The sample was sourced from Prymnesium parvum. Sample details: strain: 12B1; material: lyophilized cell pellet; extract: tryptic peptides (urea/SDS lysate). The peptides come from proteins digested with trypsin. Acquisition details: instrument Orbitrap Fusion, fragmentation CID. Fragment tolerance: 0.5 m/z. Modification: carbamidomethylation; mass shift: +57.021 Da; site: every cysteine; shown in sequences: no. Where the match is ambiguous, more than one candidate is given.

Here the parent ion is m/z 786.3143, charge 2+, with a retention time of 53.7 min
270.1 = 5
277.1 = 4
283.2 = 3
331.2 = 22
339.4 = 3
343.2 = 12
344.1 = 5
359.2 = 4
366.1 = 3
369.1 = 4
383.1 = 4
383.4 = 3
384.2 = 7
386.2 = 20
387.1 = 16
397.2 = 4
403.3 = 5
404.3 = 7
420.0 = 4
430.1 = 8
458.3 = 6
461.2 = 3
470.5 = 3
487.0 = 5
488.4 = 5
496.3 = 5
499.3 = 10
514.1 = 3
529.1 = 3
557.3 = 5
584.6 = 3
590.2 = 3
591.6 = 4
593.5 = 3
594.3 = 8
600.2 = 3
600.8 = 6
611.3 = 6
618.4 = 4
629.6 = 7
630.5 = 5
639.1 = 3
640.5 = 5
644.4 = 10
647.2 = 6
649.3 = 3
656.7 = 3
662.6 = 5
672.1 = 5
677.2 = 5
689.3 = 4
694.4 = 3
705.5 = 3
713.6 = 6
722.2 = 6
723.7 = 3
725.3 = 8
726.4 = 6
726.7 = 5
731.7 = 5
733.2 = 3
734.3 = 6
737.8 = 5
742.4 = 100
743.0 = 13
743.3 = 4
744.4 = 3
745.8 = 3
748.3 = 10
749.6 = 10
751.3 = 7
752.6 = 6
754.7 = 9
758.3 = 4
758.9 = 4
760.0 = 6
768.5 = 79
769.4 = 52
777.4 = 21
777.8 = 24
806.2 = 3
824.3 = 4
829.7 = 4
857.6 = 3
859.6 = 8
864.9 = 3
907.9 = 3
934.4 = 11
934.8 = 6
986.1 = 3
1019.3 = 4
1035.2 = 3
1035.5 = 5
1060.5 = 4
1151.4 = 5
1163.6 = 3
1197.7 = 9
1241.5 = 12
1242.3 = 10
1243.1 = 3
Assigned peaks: 331.2 (y3), 430.1 (y4), 590.2 (y5), 748.3 (y7), 934.4 (y8), 1035.5 (y9), 824.3 (b7), 1241.5 (b11), 359.2 (b4-H2O), 806.2 (b7-H2O), 777.4 (prec-H2O++)
Peptide matches:
  M[Oxidation]GGDCTWTGCVPSK (confidence 90%)
Error: -4.7 ppm
Cleavages seen: 6 of 13
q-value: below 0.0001
Protein's organism: Prymnesium parvum
Neutral mass: 1570.614 Da